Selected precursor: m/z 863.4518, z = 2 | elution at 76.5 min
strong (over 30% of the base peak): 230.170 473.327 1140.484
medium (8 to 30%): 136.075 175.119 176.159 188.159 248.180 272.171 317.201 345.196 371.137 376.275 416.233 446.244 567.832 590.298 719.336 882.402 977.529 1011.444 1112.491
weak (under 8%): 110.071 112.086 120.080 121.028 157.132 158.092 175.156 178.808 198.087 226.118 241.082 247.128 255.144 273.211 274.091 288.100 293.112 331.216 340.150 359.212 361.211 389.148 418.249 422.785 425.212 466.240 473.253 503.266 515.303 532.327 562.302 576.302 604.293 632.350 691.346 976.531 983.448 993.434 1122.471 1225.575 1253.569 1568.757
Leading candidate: (+229.16)-SEGSEYEEIPK(+229.16)
ID confidence: 65%
Other possibilities: (+229.16)-SEGSEYEELPK(+229.16) (prob. 35%)
The sequence fits with Ile and with Leu.
Precursor neutral mass: 1724.889 Da
Peak assignments (best match): imm. Y = 136.075; tag ion = 230.170; b1 = 317.201; y1 = 376.275; a2 = 418.249; b2 = 446.244; y2 = 473.327; b3 = 503.266; a4 = 562.302; b4 = 590.298; a5 = 691.346; b5 = 719.336; b6 = 882.402; a7 = 983.448; b7-H2O = 993.434; b7 = 1011.444; a8 = 1112.491; b8-H2O = 1122.471; b8 = 1140.484; a9 = 1225.575; b9 = 1253.569

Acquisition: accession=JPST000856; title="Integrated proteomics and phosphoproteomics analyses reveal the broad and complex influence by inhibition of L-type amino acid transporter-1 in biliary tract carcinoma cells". The sample material stems from Homo sapiens. Sample details: strain: KKU-213; material: biliary tract cancer cells; extract: whole proteome. For digestion, trypsin was used. Instrument of acquisition: Q Exactive.